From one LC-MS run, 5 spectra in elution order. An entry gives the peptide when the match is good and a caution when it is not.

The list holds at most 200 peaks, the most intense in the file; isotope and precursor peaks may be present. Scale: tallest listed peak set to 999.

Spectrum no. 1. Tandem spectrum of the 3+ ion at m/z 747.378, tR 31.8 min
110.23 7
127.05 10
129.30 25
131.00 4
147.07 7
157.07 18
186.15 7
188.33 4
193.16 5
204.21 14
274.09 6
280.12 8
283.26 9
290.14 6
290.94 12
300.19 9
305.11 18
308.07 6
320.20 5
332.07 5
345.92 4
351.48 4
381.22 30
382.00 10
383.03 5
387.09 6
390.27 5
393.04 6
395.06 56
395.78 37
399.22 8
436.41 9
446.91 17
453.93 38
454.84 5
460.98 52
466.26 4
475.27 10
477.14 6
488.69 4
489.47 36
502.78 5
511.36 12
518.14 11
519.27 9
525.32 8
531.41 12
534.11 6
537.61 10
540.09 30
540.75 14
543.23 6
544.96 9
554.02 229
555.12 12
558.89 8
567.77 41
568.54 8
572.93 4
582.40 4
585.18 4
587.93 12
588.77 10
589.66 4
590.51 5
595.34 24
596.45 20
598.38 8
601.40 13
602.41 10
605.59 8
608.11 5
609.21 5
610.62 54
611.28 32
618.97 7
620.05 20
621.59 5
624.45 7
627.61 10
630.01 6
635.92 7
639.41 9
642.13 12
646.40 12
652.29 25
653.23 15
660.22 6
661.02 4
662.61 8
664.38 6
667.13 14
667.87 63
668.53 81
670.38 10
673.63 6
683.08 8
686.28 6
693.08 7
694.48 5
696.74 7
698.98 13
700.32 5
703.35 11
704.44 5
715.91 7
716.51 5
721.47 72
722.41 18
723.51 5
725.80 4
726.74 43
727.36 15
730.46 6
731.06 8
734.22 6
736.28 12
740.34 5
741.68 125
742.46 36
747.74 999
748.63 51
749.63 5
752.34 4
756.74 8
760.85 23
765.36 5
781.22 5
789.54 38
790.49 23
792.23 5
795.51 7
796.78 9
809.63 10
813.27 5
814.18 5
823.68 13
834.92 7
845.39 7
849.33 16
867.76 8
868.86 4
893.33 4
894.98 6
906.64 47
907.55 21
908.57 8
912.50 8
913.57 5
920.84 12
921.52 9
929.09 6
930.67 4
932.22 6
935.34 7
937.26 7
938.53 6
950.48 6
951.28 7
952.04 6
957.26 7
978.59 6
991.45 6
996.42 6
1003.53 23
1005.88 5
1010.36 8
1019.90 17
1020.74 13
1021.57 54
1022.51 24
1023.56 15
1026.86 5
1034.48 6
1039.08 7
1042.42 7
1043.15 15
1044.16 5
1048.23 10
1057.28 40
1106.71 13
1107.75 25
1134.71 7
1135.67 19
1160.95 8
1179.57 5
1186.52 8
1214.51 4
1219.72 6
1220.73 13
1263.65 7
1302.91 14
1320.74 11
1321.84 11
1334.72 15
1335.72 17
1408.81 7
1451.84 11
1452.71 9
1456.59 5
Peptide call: RPVIEGHMGELN(+0.98)GKPSTMTGK
Assignment confidence: 0.98
Competing matches: none
Intensity explained: 31%
Precursor neutral mass: 2239.112 Da
Order taken from the database: R1-E5, G6-H7, G13-K14, S16-T19, G20-K21
Marked peaks: 110.23 = immonium H, 204.21 = y2, 453.93 = y9++, 460.98 = b8++, 489.47 = b9++, 540.09 = b15+++, 554.02 = b10++, 567.77 = y11++, 595.34 = b5, 610.62 = b11++, 667.87 = b12++, 721.47 = y7, 722.41 = y7 13C, 726.74 = y14++, 741.68 = prec-H2O+++, 760.85 = b14++, 789.54 = b7, 790.49 = b7 13C, 906.64 = y9, 907.55 = y9 13C, 1003.53 = y10-H2O, 1021.57 = y10, 1022.51 = y10 13C, 1106.71 = b10, 1134.71 = y11, 1219.72 = b11, 1263.65 = y12, 1320.74 = y13, 1321.84 = y13 13C, 1334.72 = b12, 1451.84 = y14, 1452.71 = y14 13C

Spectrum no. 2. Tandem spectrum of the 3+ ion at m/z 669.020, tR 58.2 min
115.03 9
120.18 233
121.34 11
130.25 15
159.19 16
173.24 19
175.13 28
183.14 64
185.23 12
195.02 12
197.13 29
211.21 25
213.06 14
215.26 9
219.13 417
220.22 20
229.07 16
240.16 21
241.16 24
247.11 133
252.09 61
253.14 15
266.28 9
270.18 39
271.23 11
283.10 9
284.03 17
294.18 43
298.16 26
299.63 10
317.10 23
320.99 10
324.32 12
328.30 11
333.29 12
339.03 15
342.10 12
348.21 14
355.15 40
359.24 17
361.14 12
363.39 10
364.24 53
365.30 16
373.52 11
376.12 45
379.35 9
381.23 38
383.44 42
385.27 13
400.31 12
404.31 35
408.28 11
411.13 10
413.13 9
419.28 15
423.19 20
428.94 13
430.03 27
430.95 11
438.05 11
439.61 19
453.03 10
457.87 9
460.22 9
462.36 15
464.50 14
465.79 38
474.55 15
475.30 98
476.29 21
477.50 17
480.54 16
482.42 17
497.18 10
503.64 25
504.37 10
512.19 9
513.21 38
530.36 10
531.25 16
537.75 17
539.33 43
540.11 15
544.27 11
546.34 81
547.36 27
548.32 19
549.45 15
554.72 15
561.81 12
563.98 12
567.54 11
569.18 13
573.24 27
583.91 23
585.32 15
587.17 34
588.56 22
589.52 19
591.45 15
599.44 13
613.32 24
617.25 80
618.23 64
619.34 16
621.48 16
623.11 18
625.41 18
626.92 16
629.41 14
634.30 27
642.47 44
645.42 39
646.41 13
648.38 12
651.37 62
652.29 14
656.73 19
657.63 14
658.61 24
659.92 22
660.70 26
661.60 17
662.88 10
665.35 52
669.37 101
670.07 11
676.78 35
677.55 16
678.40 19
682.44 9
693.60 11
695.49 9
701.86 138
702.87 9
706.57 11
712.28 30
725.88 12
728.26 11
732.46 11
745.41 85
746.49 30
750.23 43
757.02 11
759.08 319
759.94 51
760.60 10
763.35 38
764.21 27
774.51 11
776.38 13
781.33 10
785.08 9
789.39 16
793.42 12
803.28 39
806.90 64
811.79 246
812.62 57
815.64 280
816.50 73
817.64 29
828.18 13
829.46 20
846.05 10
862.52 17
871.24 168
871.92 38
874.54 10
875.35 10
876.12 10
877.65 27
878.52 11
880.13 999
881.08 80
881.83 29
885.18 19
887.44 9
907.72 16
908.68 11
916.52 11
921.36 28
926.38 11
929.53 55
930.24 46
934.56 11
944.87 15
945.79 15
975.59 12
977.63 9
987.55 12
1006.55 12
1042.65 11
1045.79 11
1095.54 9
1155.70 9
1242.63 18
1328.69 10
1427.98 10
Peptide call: ATPLPPVSPAEQ(+0.98)AQAAASAAR
Assignment confidence: 0.75
Competing matches: ATPLPPVSPAEQAQ(+0.98)AAASAAR (confidence 0.15)
Species: Methylorubrum extorquens
Precursor neutral mass: 2004.038 Da
Marked peaks, assuming the first: 175.13 = y1, 270.18 = b3, 404.31 = y4, 475.30 = y5, 476.29 = y5 13C, 546.34 = y6, 547.36 = y6 13C, 573.24 = y12++, 617.25 = y7, 665.35 = y14++, 745.41 = y8, 746.49 = y8 13C, 811.79 = y17++, 880.13 = b19++

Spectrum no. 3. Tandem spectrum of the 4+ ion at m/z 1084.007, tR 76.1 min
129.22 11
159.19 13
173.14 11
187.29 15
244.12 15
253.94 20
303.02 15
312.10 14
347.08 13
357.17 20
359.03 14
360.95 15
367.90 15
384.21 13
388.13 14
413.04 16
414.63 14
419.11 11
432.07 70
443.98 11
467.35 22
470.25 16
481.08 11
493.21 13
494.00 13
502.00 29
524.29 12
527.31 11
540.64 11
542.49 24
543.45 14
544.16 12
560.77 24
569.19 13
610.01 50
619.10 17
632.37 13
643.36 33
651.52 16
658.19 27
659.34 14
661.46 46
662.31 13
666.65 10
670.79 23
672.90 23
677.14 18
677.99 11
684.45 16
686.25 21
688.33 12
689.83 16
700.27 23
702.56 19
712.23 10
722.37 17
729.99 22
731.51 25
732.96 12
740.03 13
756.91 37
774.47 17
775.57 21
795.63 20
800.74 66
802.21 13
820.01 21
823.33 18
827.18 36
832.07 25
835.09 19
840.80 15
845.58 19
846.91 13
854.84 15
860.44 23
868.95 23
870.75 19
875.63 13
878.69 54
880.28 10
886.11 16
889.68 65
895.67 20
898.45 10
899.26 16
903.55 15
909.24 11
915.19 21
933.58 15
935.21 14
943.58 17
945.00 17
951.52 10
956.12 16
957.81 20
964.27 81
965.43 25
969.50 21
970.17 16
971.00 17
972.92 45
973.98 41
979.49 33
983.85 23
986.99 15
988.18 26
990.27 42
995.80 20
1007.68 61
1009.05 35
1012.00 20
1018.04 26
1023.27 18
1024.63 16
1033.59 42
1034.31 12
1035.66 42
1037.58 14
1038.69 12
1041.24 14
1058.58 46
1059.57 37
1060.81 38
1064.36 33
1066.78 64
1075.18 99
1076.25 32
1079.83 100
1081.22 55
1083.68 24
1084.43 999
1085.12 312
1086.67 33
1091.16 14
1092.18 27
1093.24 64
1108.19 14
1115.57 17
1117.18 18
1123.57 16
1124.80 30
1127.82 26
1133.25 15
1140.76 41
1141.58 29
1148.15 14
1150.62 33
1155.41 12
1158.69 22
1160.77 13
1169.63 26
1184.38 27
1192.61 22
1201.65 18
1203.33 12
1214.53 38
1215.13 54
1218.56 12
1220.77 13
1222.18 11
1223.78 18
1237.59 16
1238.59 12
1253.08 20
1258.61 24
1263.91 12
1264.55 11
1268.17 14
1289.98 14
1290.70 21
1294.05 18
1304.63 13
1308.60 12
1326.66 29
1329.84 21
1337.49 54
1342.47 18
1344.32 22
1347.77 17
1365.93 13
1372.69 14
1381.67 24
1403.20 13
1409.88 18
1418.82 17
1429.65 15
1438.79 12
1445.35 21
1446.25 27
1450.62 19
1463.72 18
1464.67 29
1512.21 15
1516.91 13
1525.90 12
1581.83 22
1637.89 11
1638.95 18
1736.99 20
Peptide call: KLDPYLN(+0.98)VDPGTMSPTQHGEVFVTDDGAETDLDLGHYER
Assignment confidence: 0.50
Competing matches: KLDPYLNVDPGTMSPTQHGEVFVTDDGAETDLDLGHYER isolated at M+1 (confidence 0.40)
Species: Methylorubrum extorquens
Precursor neutral mass: 4331.999 Da
Marked peaks, assuming the first: 357.17 = b3, 467.35 = y3, 610.01 = y10++, 661.46 = y5, 662.31 = y5 13C, 774.47 = y6, 845.58 = b7, 889.68 = y7, 1079.83 = prec-H2O++++, 1169.63 = y21++, 1214.53 = b22++, 1218.56 = y10, 1347.77 = y11, 1418.82 = y12, 1429.65 = b26++, 1637.89 = y30++

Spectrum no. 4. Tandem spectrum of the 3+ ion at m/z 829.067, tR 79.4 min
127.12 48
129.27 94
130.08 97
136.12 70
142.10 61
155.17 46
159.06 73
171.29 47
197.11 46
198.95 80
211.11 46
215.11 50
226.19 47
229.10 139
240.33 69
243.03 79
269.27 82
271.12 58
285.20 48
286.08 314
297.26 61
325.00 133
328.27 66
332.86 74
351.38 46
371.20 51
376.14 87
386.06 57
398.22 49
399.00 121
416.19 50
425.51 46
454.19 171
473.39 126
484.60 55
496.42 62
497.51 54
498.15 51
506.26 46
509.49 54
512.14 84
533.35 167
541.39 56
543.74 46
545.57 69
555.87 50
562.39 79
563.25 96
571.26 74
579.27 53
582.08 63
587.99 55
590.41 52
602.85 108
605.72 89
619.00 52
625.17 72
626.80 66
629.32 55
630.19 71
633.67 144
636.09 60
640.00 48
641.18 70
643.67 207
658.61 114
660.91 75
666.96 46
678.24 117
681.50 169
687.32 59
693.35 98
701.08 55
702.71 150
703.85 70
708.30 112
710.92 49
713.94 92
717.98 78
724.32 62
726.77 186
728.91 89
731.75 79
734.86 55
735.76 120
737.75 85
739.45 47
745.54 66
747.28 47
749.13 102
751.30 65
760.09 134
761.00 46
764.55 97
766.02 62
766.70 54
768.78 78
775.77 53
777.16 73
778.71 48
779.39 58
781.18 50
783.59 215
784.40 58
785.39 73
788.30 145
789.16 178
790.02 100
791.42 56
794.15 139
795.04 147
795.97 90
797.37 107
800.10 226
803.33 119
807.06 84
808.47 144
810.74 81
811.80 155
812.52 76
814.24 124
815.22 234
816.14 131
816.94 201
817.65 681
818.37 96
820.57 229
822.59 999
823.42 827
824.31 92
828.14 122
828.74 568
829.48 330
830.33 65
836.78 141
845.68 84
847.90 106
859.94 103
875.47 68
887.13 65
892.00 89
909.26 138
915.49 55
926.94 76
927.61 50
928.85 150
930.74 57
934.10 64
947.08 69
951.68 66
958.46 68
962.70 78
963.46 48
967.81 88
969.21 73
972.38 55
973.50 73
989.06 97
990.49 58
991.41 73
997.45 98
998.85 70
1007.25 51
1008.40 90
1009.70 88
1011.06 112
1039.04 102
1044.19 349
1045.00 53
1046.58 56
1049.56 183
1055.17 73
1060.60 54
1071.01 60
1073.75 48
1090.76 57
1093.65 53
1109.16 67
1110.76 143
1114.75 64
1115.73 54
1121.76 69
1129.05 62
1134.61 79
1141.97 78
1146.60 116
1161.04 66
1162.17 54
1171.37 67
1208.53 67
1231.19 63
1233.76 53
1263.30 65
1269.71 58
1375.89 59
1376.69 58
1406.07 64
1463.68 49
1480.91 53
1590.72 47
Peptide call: (+43.01)-GQGIYAYVTLNEGEEGTDELRK
Assignment confidence: 0.40
Competing matches: none
Precursor neutral mass: 2484.179 Da
Marked peaks: 130.08 = y1-NH3, 136.12 = immonium Y, 229.10 = b2, 286.08 = b3, 562.39 = b5, 818.37 = y7, 845.68 = y15++, 1044.19 = y18++, 1590.72 = y14

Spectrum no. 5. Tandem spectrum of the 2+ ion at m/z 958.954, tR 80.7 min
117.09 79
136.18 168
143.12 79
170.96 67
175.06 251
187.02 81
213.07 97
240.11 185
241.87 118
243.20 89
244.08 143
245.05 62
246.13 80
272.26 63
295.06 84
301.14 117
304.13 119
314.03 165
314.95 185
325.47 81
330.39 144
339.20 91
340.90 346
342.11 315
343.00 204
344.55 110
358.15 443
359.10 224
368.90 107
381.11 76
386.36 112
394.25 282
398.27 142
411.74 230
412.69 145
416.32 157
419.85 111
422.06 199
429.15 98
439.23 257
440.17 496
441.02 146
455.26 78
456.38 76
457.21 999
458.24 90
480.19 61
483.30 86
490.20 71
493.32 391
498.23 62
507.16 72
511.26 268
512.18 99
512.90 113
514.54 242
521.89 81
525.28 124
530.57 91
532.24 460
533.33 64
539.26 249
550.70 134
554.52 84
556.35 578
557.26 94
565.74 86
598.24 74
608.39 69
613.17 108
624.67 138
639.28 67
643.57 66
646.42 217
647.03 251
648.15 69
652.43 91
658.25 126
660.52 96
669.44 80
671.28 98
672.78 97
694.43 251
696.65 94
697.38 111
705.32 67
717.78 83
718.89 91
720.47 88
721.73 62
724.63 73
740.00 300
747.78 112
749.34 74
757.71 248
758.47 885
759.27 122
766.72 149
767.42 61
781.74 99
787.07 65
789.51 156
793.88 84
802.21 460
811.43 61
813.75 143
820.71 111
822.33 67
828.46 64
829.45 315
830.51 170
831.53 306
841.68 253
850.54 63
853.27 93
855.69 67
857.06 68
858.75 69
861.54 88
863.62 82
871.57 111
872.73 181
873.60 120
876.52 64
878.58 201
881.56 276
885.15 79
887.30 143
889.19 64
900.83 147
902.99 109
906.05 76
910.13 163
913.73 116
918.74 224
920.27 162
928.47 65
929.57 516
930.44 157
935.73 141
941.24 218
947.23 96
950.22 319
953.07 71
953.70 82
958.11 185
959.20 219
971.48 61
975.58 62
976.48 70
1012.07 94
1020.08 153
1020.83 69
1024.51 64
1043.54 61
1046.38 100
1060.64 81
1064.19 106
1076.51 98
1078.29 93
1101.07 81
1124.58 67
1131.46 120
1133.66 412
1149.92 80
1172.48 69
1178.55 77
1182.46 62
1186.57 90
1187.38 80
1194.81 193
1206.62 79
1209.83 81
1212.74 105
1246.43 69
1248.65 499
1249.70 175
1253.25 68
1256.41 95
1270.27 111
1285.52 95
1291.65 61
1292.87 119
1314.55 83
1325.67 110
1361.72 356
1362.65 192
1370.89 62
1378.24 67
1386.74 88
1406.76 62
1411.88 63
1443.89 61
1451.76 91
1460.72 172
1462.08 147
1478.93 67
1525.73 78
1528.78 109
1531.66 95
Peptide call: DGANVVLN(+0.98)GFGNPEDIER
Assignment confidence: 0.99
Competing matches: none
Intensity explained: 30%
Precursor neutral mass: 1915.893 Da
Order taken from the database: D1-A3, G11-N12, P13-E14, D15-I16
Marked peaks: 175.06 = y1, 244.08 = b3, 304.13 = y2, 358.15 = b4, 439.23 = b5-H2O, 440.17 = b5-NH3, 441.02 = b5-NH3 13C, 457.21 = b5, 458.24 = b5 13C, 532.24 = y4, 533.33 = y4 13C, 539.26 = b6-NH3, 556.35 = b6, 557.26 = b6 13C, 652.43 = b7-NH3, 669.44 = b7, 758.47 = y6, 759.27 = y6 13C, 767.42 = b8-NH3, 929.57 = y8, 930.44 = y8 13C, 950.22 = prec-H2O++, 971.48 = b10-NH3, 1076.51 = y9, 1133.66 = y10, 1248.65 = y11, 1249.70 = y11 13C, 1361.72 = y12, 1362.65 = y12 13C, 1443.89 = y13-NH3, 1460.72 = y13

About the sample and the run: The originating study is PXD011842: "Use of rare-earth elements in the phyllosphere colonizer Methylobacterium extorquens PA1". The sample is from Methylorubrum extorquens PA1. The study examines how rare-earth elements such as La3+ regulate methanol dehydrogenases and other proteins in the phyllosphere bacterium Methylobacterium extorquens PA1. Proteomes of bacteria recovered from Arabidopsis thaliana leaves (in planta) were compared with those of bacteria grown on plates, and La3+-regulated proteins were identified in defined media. Proteins were proteolysed with trypsin. Data were collected with HCD fragmentation on Orbitrap Fusion. Expect fragment mass errors of up to 0.5 m/z.